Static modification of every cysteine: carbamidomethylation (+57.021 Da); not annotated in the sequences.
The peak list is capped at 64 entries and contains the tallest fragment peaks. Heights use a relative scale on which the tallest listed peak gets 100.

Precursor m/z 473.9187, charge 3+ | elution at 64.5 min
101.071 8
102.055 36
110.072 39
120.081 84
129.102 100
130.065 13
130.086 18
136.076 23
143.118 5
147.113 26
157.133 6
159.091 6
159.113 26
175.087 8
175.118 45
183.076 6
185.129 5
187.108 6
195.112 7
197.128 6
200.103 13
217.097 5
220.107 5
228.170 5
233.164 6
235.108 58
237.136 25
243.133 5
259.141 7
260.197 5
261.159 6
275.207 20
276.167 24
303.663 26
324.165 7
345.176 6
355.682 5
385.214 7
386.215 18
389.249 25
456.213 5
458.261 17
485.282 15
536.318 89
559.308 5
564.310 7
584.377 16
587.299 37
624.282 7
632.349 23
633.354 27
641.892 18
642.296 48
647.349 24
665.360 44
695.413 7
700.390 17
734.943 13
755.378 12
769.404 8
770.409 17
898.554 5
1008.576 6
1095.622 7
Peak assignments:
y1 +R 175.12
y2 +T 276.17
y3 +L 389.25
y4 +F 536.32
y5 +E 665.36
b2 +VH 237.14
b3 +S 324.17
b6 +FGN 642.30
b7 +I 755.38
y2-17 259.14
y5-18 647.35
b6-18 624.28
immonium E 102.06
immonium H 110.07
immonium F 120.08
ID: VHSFGNIEFLTR 0.99
Calculated monoisotopic mass: 1418.7306 Da
Share of listed intensity explained: 42%
Backbone bonds with an ion: 8 of 11
Organism: Streptococcus mutans
Observed mass: 1418.734 Da
Stretches of unproven order: V1-H2, F4-N6
Probably co-isolated: DFDGTLHFVPNR [z=3] - y3 386.22, y4 485.28, y5 632.35, y6 769.40

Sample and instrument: The sample under study is from Streptococcus mutans serotype C. Experimental condition: material: cytoplasmic membrane; medium: Terleckyj defined medium; genotype: wild type. Proteins were proteolysed with trypsin. The instrument was Q Exactive HF.